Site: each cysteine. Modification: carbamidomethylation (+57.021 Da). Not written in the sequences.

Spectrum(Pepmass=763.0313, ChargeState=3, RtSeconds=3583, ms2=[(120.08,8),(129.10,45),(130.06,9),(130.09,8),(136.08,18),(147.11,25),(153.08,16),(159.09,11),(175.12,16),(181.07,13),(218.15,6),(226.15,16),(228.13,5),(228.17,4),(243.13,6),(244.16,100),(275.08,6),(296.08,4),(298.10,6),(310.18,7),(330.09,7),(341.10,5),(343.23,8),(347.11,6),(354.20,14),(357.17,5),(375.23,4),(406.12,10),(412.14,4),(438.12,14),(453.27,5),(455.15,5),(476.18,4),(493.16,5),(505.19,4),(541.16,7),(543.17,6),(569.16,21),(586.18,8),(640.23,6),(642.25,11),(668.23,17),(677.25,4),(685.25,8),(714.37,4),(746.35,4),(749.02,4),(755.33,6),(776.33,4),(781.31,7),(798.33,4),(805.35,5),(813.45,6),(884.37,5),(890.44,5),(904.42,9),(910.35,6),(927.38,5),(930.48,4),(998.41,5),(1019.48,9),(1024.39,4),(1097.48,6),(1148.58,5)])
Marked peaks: 129.10 -> y1-H2O, 130.09 -> y1-NH3, 147.11 -> y1, 153.08 -> a1, 159.09 -> imm. W, 181.07 -> b1, 226.15 -> y2-H2O, 228.17 -> internal VK, 243.13 -> internal LE, 244.16 -> y2, 275.08 -> internal CN, 341.10 -> b2, 343.23 -> y3, 357.17 -> internal LEN, 406.12 -> internal CNM, 438.12 -> b3-NH3, 455.15 -> b3, 505.19 -> internal CNMV, 569.16 -> b4-NH3, 586.18 -> b4, 668.23 -> b5-NH3, 685.25 -> b5, 781.31 -> b6-NH3, 798.33 -> b6, 890.44 -> y7, 910.35 -> b7-NH3, 927.38 -> b7, 1019.48 -> y8, 1024.39 -> b8-NH3
Top candidate: [Carbamyl]-HCNMVLENVKEMWTEVPK (prob. 99%)
Formula: C98H155N27O30S3; Calculated mass: 2286.0595 Da; Precursor mass error: +5.5 ppm; Cleavages seen: 12 of 17; Protein match: Small nuclear ribonucleoprotein Sm D2 (SNRPD2, P62316); Observed mass: 2286.072 Da; Order not fixed by the main ion series: N8-K10, M12-E15

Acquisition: Species sampled: Homo sapiens. Sample conditions: clinical group: histologically normal; time: fetal; material: testis; extract: basic reversed-phase peptide fractionation; method: basic reversed-phase fractionation, LTQ Orbitrap Elite; fraction: 27. Digestion protease: trypsin. Dissociation method: HCD.